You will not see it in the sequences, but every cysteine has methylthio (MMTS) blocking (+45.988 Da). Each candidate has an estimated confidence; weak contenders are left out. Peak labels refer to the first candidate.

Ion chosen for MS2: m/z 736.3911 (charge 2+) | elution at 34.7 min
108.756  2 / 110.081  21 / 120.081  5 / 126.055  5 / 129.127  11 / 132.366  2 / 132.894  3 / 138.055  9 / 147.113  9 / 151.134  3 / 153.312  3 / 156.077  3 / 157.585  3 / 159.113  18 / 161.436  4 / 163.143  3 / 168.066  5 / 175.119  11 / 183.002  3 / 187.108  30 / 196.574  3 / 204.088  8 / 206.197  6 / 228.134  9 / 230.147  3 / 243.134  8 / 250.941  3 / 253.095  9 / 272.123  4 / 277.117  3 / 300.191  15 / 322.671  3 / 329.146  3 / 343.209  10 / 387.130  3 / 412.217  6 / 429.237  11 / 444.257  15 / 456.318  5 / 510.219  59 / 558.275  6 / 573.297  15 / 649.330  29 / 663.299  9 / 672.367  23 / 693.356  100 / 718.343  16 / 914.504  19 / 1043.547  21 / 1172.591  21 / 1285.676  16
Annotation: 175.119 = y(1) | 343.209 = y(3) | 444.257 = y(4) | 573.297 = y(5) | 672.367 = y(6) | 914.504 = y(8) | 1043.547 = y(9) | 1172.591 = y(10) | 1285.676 = y(11) | 187.108 = b(2) | 300.191 = b(3) | 429.237 = b(4) | 558.275 = b(5) | 649.330 = b(12)(2+) | 159.113 = a(2) | 243.134 = internal-IE
Proposed peptide: SVIEENKVETPAR
Match probability: 99%
Mods: none
Molecular formula: C62H106N18O23
Theoretical neutral mass: 1470.7678 Da
Explained intensity: 44%
Bond coverage: 9 of 12
Residues the ladder does not order: S1-V2, N6-K7, P11-A12

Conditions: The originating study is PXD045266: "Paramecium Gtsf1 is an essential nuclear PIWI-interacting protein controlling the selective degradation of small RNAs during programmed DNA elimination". The sample analysed here came from Paramecium triaurelia. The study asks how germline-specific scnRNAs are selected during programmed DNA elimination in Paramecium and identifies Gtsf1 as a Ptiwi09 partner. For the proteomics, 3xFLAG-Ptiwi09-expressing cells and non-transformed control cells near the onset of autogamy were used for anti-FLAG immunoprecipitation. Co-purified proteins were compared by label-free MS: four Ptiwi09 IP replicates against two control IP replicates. Conditions of this sample: strain: 51; material: whole cells; time: about 1.5 h before onset of autogamy; extract: anti-FLAG immunoprecipitation. Proteins were digested with trypsin. Instrument | LTQ Orbitrap Elite.